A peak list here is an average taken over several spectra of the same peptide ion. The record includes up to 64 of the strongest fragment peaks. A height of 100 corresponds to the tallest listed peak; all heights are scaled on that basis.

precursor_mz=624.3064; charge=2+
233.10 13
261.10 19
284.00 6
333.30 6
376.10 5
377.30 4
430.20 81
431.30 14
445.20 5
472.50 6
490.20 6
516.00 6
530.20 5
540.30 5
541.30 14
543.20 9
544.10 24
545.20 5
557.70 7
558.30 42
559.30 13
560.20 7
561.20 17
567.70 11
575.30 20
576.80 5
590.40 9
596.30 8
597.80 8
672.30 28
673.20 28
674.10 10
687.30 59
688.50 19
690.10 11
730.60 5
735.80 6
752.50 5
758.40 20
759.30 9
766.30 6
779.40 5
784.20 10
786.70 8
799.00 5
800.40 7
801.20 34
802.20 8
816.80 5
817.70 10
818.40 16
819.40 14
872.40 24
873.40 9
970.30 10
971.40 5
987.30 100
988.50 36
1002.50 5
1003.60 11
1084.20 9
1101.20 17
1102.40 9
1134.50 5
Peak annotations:
a(2)	233.10
b(2)	261.10
b(3)	376.10
y(3)	430.20
y(3) iso1	431.30
b(4)	490.20
y(4)-H2O	540.30
y(4)-NH3	541.30
b(5)-H2O	543.20
b(5)-NH3	544.10
b(5)-NH3 iso1	545.20
y(4)	558.30
y(4) iso1	559.30
b(5)	561.20
y(9)²⁺	567.70
b(6)-H2O	672.30
b(6)-NH3	673.20
b(6)-NH3 iso1	674.10
y(5)	687.30
y(6)	758.40
y(6) iso1	759.30
b(7)-H2O	800.40
b(7)-NH3	801.20
b(7)-NH3 iso1	802.20
b(7)	818.40
y(7)	872.40
y(7) iso1	873.40
y(8)-NH3	970.30
y(8)-NH3 iso1	971.40
y(8)	987.30
y(9)	1134.50
Ranking:
* LFDNAEQPWK - high
Elemental formula: C58H82N14O17
Source protein: D-aminoacyl-tRNA deacylase (dtd1, O14274)
Residues: 54-63
Taxon: Schizosaccharomyces pombe
Order not fixed by the main ion series: P8-K10

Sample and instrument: Sample origin: Schizosaccharomyces pombe. Fragmentation by CID. Expect fragment mass errors of up to 0.5 m/z.